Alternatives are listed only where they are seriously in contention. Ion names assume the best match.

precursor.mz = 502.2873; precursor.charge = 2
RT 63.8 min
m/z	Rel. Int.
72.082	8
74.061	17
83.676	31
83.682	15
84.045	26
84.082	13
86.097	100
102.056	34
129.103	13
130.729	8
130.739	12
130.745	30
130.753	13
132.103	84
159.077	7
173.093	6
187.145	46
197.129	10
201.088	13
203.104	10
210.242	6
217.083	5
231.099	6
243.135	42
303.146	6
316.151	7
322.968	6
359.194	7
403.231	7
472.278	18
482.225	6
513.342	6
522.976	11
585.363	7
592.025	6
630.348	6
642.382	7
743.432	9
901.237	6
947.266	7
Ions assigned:
y1	132.10
b2	231.10
b3	359.19
b4	472.28
b5	585.36
b7	743.43
y2-H2O	243.14
a1	74.06
a2	203.10
internal-SA	159.08
internal-AE-CO	173.09
internal-AE	201.09
E-H2O immonium	84.05
K-NH3 immonium	84.08
L/I immonium	86.10
E immonium	102.06
Assignment: TEKIISAEL
Confidence in the match: 0.98
Alternative assignments: none close
Modified residues: none
Precursor error: +0.3 ppm
Intensity explained: 59%
Cleavages seen: 6 of 8
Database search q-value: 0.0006
Organism: Homo sapiens
Order not shown by the fragments: T1-E2, S6-A7

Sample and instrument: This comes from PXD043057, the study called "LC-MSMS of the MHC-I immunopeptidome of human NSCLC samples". Organism(s): Homo sapiens. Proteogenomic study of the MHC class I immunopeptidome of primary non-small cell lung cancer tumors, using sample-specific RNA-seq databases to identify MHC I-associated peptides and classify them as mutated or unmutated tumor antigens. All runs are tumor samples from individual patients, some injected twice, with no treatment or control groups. Frozen tumor tissue homogenized in CHAPS lysis buffer; MHC I complexes immunoprecipitated with W6/32 antibody beads, acid-eluted, peptides desalted on C18 stage tips; label-free nanoLC-MS/MS (C18, positive mode) on Q Exactive HF or Orbitrap Exploris 480. Which protease was used? None; the peptides were measured undigested.